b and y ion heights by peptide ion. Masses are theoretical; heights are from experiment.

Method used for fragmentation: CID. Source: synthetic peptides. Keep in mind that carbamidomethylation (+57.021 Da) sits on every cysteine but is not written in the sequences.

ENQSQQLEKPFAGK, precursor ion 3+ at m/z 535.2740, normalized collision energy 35
204.13;1 "y2",
244.09;4 "b2",
260.15;2 "y5^2+",
275.17;2 "y3",
324.20;14 "y6^2+",
372.15;4 "b3",
388.72;10 "y7^2+",
422.24;5 "y4",
445.26;17 "y8^2+",
459.18;6 "b4",
509.29;87 "y9^2+",
519.29;21 "y5",
543.26;1 "b9^2+",
573.32;28 "y10^2+",
587.24;3 "b5",
616.84;100 "y11^2+",
647.39;5 "y6",
665.33;5 "b11^2+",
680.86;17 "y12^2+",
729.35;8 "b13^2+",
737.89;11 "y13^2+",
776.43;2 "y7",
828.38;2 "b7",
889.51;1 "y8",
957.43;1 "b8",
1085.52;1 "b9",
1182.57;1 "b10"

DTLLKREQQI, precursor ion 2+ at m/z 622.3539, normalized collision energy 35
217.08;5 "b2",
260.16;3 "y2",
286.18;1 "b5^2+",
330.17;15 "b3",
364.23;1 "b6^2+",
388.22;1 "y3",
401.23;6 "y6^2+",
428.75;1 "b7^2+",
443.25;7 "b4",
457.77;22 "y7^2+",
492.78;5 "b8^2+",
514.32;29 "y8^2+",
517.26;1 "y4",
556.81;30 "b9^2+",
564.84;100 "y9^2+",
571.34;1 "b5",
673.36;40 "y5",
727.45;8 "b6",
801.46;58 "y6",
856.49;16 "b7",
914.54;26 "y7",
984.55;18 "b8",
1027.63;5 "y8",
1112.61;1 "b9",
1128.67;1 "y9"

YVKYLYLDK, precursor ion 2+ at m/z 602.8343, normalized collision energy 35
262.14;8 "y2",
263.14;14 "b2",
326.19;1 "y5^2+",
375.22;7 "y3",
391.23;4 "b3",
407.72;1 "y6^2+",
415.73;1 "b6^2+",
471.77;95 "y7^2+",
472.27;95 "b7^2+",
521.30;16 "y8^2+",
529.78;1 "b8^2+",
538.29;21 "y4",
554.30;14 "b4",
651.37;27 "y5",
667.38;11 "b5",
814.43;95 "y6",
830.44;7 "b6",
942.53;100 "y7",
943.53;54 "b7",
1041.60;4 "y8",
1058.56;17 "b8"

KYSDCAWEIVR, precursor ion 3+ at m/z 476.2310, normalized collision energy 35
137.60;1 "y2^2+",
175.12;7 "y1",
194.14;1 "y3^2+",
258.66;6 "y4^2+",
274.19;15 "y2",
292.17;2 "b2",
327.63;4 "b5^2+",
351.70;54 "y5^2+",
363.15;21 "b6^2+",
379.20;2 "b3",
387.22;56 "y6^2+",
387.27;56 "y3",
456.19;100 "b7^2+",
467.23;7 "y7^2+",
494.22;2 "b4",
516.31;82 "y4",
520.71;52 "b8^2+",
524.75;2 "y8^2+",
568.26;2 "y9^2+",
577.25;16 "b9^2+",
626.79;7 "b10^2+",
649.80;4 "y10^2+",
654.26;12 "b5",
702.39;37 "y5",
725.29;44 "b6",
773.43;2 "y6",
911.37;8 "b7",
1040.41;3 "b8",
1153.50;1 "b9"

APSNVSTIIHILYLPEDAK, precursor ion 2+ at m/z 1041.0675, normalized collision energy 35
333.18;3 "y3",
370.17;2 "b4",
462.22;2 "y4",
469.24;8 "b5",
510.78;1 "b10^2+",
556.27;2 "b6",
559.27;78 "y5",
567.32;2 "b11^2+",
599.83;2 "y10^2+",
656.37;1 "y11^2+",
657.32;2 "b7",
672.36;34 "y6",
705.39;2 "b13^2+",
712.91;1 "y12^2+",
763.43;3 "y13^2+",
770.40;6 "b8",
806.95;2 "y14^2+",
810.46;1 "b15^2+",
835.42;37 "y7",
856.49;3 "y15^2+",
883.49;11 "b9",
913.51;15 "y16^2+",
932.50;13 "b17^2+",
948.50;49 "y8",
957.02;26 "y17^2+",
968.01;6 "b18^2+",
1005.55;14 "y18^2+",
1020.55;27 "b10",
1061.59;23 "y9",
1133.63;45 "b11",
1198.65;53 "y10",
1246.72;34 "b12",
1311.73;49 "y11",
1409.78;45 "b13",
1424.81;16 "y12",
1522.86;100 "b14",
1525.86;12 "y13",
1612.89;30 "y14",
1619.92;2 "b15",
1711.96;3 "y15",
1748.96;6 "b16",
1826.01;1 "y16",
1863.99;16 "b17",
1913.04;1 "y17",
1935.02;1 "b18"

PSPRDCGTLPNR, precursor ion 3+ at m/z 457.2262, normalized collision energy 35
145.08;1 "y2^2+",
175.12;1 "y1",
185.09;5 "b2",
193.61;1 "y3^2+",
219.63;1 "b4^2+",
250.15;1 "y4^2+",
277.14;5 "b5^2+",
282.14;1 "b3",
289.16;1 "y2",
329.19;1 "y6^2+",
357.16;1 "b6^2+",
385.67;1 "b7^2+",
386.21;13 "y3",
409.20;1 "y7^2+",
436.19;3 "b8^2+",
438.25;1 "b4",
492.73;3 "b9^2+",
499.30;3 "y4",
541.26;1 "b10^2+",
544.77;1 "y9^2+",
553.27;1 "b5",
593.29;100 "y10^2+",
598.28;1 "b11^2+",
600.35;1 "y5",
636.81;25 "y11^2+",
657.37;1 "y6",
713.30;1 "b6",
770.33;1 "b7",
817.40;2 "y7",
871.37;1 "b8",
932.43;1 "y8",
984.46;1 "b9"

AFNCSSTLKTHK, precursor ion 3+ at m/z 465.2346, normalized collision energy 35
147.11;1 "y1",
193.11;1 "y3^2+",
219.11;14 "b2",
257.16;1 "y4^2+",
284.17;1 "y2",
333.16;2 "b3",
364.23;1 "y6^2+",
385.22;1 "y3",
407.74;1 "y7^2+",
451.26;4 "y8^2+",
493.19;1 "b4",
505.24;1 "b9^2+",
513.31;1 "y4",
531.27;8 "y9^2+",
555.77;1 "b10^2+",
580.22;10 "b5",
588.30;100 "y10^2+",
624.30;3 "b11^2+",
626.40;1 "y5",
661.83;6 "y11^2+",
667.25;3 "b6",
727.45;1 "y6",
814.48;1 "y7",
881.38;1 "b8",
901.51;1 "y8",
1110.52;1 "b10"

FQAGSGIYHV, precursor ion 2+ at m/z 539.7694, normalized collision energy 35
255.15;2 "y2",
276.13;49 "b2",
338.18;1 "y6^2+",
347.17;13 "b3",
366.69;1 "y7^2+",
402.21;1 "y8^2+",
404.19;2 "b4",
418.21;6 "y3",
466.24;5 "y9^2+",
481.23;6 "b9^2+",
491.22;4 "b5",
531.29;21 "y4",
548.25;1 "b6",
588.31;9 "y5",
661.33;2 "b7",
675.35;5 "y6",
732.37;29 "y7",
803.40;100 "y8",
824.39;1 "b8",
931.46;1 "y9",
961.45;1 "b9"

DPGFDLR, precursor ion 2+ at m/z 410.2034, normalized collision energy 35
175.12;4 "y1",
213.09;26 "b2",
270.11;19 "b3",
275.65;1 "y4^2+",
288.20;100 "y2",
304.16;3 "y5^2+",
352.69;69 "y6^2+",
403.23;51 "y3",
417.18;20 "b4",
532.20;62 "b5",
550.30;29 "y4",
607.32;87 "y5",
645.29;3 "b6",
704.37;1 "y6"

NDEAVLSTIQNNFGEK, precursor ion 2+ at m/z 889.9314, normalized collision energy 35
276.16;1 "y2",
333.18;9 "y3",
359.12;5 "b3",
430.16;16 "b4",
475.24;1 "y8^2+",
480.25;10 "y4",
529.23;23 "b5",
569.28;1 "y10^2+",
594.29;15 "y5",
642.31;28 "b6",
675.36;1 "y12^2+",
708.33;52 "y6",
710.88;1 "y13^2+",
729.34;10 "b7",
775.40;6 "y14^2+",
830.39;8 "b8",
832.91;2 "y15^2+",
836.39;79 "y7",
943.47;13 "b9",
949.47;42 "y8",
1050.52;42 "y9",
1071.53;10 "b10",
1137.55;100 "y10",
1185.57;8 "b11",
1250.64;69 "y11",
1299.62;6 "b12",
1349.71;14 "y12",
1420.74;5 "y13",
1446.69;11 "b13",
1503.71;2 "b14",
1549.79;1 "y14",
1632.75;8 "b15"

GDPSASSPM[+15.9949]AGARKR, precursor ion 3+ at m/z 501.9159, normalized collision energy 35
173.06;7 "b2",
175.12;2 "y1",
270.11;1 "b3",
329.71;1 "y6^2+",
357.14;8 "b4",
403.23;1 "y7^2+",
428.18;29 "b5",
451.75;17 "y8^2+",
459.32;1 "y3",
495.27;28 "y9^2+",
515.21;7 "b6",
538.79;100 "y10^2+",
574.30;44 "y11^2+",
587.37;1 "y5",
601.27;1 "b13^2+",
602.24;4 "b7",
617.82;40 "y12^2+",
658.41;4 "y6",
665.31;1 "b14^2+",
666.35;81 "y13^2+",
723.86;1 "y14^2+",
805.45;1 "y7"

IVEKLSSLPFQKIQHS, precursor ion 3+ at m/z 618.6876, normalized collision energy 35
186.09;1 "y3^2+",
213.16;7 "b2",
243.11;7 "y2",
292.19;1 "b5^2+",
306.68;1 "y5^2+",
342.20;6 "b3",
371.17;5 "y3",
379.23;2 "b7^2+",
444.24;5 "y7^2+",
470.30;11 "b4",
484.25;34 "y4",
484.29;34 "b9^2+",
492.77;66 "y8^2+",
549.31;10 "y9^2+",
557.83;6 "b10^2+",
583.38;73 "b5",
592.82;11 "y10^2+",
612.35;7 "y5",
636.34;24 "y11^2+",
670.41;7 "b6",
692.88;44 "y12^2+",
740.40;17 "y6",
742.45;14 "b13^2+",
756.93;40 "y13^2+",
757.45;40 "b7",
806.48;35 "b14^2+",
821.45;100 "y14^2+",
870.53;55 "b8",
875.01;10 "b15^2+",
887.47;12 "y7",
967.58;5 "b9",
984.53;39 "y8",
1097.61;1 "y9",
1114.65;3 "b10",
1184.64;1 "y10",
1242.71;3 "b11",
1271.67;2 "y11",
1370.80;1 "b12"